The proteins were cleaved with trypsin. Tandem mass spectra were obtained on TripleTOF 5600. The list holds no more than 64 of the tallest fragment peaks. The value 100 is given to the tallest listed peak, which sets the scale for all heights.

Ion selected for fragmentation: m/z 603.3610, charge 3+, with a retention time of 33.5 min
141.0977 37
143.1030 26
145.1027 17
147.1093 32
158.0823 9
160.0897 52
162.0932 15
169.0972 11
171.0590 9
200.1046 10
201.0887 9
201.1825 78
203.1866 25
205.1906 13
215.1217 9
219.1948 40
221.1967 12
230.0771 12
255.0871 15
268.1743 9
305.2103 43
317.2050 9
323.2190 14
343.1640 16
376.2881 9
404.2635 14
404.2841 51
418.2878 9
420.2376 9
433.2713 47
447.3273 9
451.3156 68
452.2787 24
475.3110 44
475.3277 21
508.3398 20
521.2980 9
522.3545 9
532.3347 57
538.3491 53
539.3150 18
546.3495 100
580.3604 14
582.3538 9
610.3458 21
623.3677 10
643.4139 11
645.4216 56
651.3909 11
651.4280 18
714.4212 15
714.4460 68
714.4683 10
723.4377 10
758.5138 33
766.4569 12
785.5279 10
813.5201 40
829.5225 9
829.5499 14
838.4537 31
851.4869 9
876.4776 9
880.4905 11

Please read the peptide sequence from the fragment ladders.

A neutral mass of 1807.061 Da follows from the precursor at m/z 603.3610 with charge 3+.

y ladder from the C-terminus, baseline water + proton = 19.018:
y1 451.3156: +432.2978 = K(+304.21)
y2 580.3604: +129.0448 = E
y3 651.3909: +71.0305 = A
y5 851.4869: +200.0960 = a gap (could be A + E, in either order)
Last y ion to MH+: 956.58 = residues left unassigned

The b ladder begins at 1.007 (a proton) and is read from the N-terminus:
b1 433.2713: +432.2640 = Q with the terminal +304.21
b2 532.3347: +99.0634 = V
b3 645.4216: +113.0869 = L/I
b4 758.5138: +113.0922 = L/I
b5 829.5499: +71.0361 = A

From b 829.5499, y 851.4869 and the neutral mass: 128.04 = Q

Sequence with mass gaps: (itraq8)-QVLLAQ(200.0960 Da)AEK(itraq8). L is written for L/I.

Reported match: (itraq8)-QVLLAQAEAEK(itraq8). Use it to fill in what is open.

200.0960: AE, 200.080 by calculation
Its calculated mass is 1807.066 Da, and the precursor gives 1807.061.

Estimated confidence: 99%
What each peak is: 451.3156 -> y1; 580.3604 -> y2; 651.3909 -> y3; 851.4869 -> y5; 433.2713 -> b1; 532.3347 -> b2; 645.4216 -> b3; 758.5138 -> b4; 829.5499 -> b5; 305.2103 -> tag ion